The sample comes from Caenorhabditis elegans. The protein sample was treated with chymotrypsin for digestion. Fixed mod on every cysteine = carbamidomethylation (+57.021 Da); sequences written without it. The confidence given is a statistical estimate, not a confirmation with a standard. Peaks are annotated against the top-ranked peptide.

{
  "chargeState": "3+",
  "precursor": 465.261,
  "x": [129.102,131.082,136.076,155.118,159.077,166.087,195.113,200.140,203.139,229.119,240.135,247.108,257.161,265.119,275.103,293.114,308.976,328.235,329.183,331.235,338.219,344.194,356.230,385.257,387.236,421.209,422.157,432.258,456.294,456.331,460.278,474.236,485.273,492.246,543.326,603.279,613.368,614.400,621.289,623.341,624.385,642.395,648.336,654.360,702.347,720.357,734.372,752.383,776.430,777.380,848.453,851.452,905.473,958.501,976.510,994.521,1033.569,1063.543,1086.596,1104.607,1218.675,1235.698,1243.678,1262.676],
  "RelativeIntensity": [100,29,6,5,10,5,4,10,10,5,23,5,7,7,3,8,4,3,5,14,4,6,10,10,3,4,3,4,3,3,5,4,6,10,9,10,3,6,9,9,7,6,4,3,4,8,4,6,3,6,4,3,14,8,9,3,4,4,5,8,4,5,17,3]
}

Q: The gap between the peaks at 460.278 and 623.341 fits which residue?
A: A gap of 163.063 fits tyrosine (Y), residue mass 163.063.

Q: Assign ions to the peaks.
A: 131.08 is a2, 136.08 is imm. Y, 159.08 is b2, 203.14 is y2, 257.16 is int. AKG, 329.18 is int. EKA, 331.24 is y3, 344.19 is b4, 356.23 is int. GAKV, 385.26 is int. KGAK, 421.21 is int. YEK, 422.16 is int. EYE, 460.28 is y4, 492.25 is int. YEKA, 543.33 is b6, 614.40 is a7, 623.34 is y5, 624.39 is b7-H2O, 642.40 is b7, 734.37 is y6-H2O, 752.38 is y6, 851.45 is y7, 1063.54 is b10, 1218.68 is y11-NH3, 1235.70 is y11, 1262.68 is b12

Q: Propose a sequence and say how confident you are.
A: SAKGAKVEYEKAL (0.99)

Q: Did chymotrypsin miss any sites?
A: 1, on the C-terminal side of Y9.

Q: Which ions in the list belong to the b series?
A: b2, b4, b6, b7, b10 and b12.